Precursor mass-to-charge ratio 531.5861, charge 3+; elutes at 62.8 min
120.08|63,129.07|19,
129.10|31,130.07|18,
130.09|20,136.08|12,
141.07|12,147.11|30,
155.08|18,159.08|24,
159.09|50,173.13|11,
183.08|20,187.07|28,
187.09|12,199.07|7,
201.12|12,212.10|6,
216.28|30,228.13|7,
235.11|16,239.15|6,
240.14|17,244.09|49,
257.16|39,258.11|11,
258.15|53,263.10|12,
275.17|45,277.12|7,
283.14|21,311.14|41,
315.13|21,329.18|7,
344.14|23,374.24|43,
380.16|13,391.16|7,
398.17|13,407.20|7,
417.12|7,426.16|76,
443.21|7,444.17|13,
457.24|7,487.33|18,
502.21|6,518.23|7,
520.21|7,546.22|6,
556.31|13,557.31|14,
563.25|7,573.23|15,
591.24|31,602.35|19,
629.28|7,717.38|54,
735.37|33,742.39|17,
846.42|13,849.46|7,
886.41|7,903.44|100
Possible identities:
- EAGADFVGEDDLVQK, 99%
Error: -0.1 ppm
Intensity explained: 71%
Bonds covered: 11 of 14
Protein match: Large ribosomal subunit protein uL1 (rplA, Q8DSY0)
Precursor neutral mass: 1591.736 Da
Residues whose order the peaks leave open: E1-G3, A4-D5
Identified fragments: 903.44 -> y8; 426.16 -> b5-H2O; 120.08 -> imm F; 717.38 -> y6; 258.15 -> y2-NH3; 244.09 -> int(GAD); 275.17 -> y2; 374.24 -> y3; 311.14 -> b4-H2O; 257.16 -> y2-H2O; 591.24 -> b6; 129.10 -> y1-H2O; 147.11 -> y1; 187.07 -> int(AD); 159.08 -> int(AD-CO); 344.14 -> int(DDL); 315.13 -> int(AGAD); 130.09 -> y1-NH3; 183.08 -> b2-H2O; 602.35 -> y5; 129.07 -> int(AG); 487.33 -> y4; 235.11 -> int(DF-CO); 573.23 -> b6-H2O; 444.17 -> b5; 846.42 -> y7; 263.10 -> int(DF); 258.11 -> b3; 443.21 -> y8-H2O++; 417.12 -> int(GEDD); 228.13 -> int(VQ); 886.41 -> y8-NH3; 563.25 -> a6; 391.16 -> int(GADF)
Likely co-fragmented peptide: KAQEVWLSLQMEK, charge 3, m/z 530.62; its peaks: 407.20 -> y3; 457.24 -> b4; 556.31 -> b5; 735.37 -> y6; 742.39 -> b6

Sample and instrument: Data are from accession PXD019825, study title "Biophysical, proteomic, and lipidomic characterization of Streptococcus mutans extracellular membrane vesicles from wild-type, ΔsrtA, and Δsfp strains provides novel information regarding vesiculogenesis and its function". The sample was sourced from Streptococcus mutans serotype C. Sample conditions: material: cytoplasmic membrane; medium: Terleckyj defined medium; genotype: sfp deletion. The sample was digested using trypsin. Tandem mass spectra were obtained on Q Exactive HF.